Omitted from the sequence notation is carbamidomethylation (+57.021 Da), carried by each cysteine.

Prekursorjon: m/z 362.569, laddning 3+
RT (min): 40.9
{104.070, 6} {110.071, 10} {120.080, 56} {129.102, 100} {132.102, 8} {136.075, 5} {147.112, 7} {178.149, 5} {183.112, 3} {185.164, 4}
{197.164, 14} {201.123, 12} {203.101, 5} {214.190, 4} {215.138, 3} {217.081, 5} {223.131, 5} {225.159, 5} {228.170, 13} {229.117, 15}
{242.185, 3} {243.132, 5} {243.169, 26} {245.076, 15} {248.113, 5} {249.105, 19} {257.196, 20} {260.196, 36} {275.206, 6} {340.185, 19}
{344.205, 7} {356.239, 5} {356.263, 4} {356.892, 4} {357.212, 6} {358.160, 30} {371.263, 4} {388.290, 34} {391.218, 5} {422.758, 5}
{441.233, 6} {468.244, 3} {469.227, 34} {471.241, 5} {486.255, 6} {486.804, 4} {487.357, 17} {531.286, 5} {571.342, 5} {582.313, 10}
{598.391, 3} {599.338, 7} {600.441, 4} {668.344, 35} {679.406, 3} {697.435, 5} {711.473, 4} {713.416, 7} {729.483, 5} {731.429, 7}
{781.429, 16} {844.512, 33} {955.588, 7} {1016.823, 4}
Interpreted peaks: 132.102 [y1] | 214.190 [a2] | 225.159 [b2-NH3] | 242.185 [b2] | 243.169 [y2-NH3] | 260.196 [y2] | 340.185 [b3-NH3] | 356.239 [y6-H2O++] | 356.263 [internal VKK] | 356.892 [p-NH3+++] | 357.212 [b3] | 358.160 [internal LDE] | 371.263 [y3-NH3] | 388.290 [y3] | 422.758 [y7++] | 468.244 [b4-H2O] | 469.227 [b4-NH3] | 471.241 [internal LDEL] | 486.255 [b4] | 487.357 [y4] | 571.342 [a5] | 582.313 [b5-NH3] | 599.338 [b5] | 600.441 [y5] | 711.473 [y6-H2O] | 729.483 [y6] | 844.512 [y7]
Suggested sequence: KLDELVKKI (prob. 0.99)
Chemical formula: C50H92N12O14
Matched intensity: 42%
Cleavages seen: 7 of 8
Stretches of unproven order: K1-L2

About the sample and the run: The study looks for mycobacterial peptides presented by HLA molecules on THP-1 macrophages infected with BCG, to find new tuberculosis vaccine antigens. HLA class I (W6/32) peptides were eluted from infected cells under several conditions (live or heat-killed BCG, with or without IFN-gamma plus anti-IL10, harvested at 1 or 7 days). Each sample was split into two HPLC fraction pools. Recorded for this sample: organism: Homo sapiens infected with Mycobacterium bovis BCG; strain: THP-1; material: macrophage-like cells (PMA-differentiated); treatment: infection with BCG-GFP; extract: HLA class I-bound peptides (W6/32 immunoprecipitation); fraction: pooled odd HPLC fractions. The samples were not digested with a protease. Acquired on Orbitrap Fusion Lumos.